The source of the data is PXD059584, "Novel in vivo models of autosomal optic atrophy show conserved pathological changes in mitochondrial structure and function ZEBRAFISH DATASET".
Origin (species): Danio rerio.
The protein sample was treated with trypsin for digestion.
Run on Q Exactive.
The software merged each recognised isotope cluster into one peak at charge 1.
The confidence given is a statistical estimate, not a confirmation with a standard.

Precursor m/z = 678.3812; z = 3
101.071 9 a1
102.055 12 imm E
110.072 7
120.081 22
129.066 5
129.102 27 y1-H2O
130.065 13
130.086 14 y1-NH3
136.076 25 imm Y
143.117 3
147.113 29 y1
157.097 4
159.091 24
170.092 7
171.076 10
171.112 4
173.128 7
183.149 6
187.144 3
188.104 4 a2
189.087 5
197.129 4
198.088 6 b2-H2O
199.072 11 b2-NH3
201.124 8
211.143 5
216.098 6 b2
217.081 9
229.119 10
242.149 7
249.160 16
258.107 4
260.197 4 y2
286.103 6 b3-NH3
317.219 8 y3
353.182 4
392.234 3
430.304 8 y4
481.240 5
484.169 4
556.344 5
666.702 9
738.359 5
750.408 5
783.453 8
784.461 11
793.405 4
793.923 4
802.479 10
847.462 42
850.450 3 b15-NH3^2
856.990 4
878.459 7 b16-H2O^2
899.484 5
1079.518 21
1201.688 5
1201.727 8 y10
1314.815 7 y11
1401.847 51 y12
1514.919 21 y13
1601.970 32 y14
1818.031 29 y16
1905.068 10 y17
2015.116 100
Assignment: QSSESLSLYLRPLEIGLK, 99%
Mods: none
Formula: C91H153N23O29
Theoretical neutral mass: 2032.1205 Da
Bond coverage: 11 of 17
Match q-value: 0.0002
From protein: Nuclear pore complex protein Nup98-Nup96 (nup98, E7F981)
Location: 1205-1222
Residues the ladder does not order: S3-E4, Y9-E14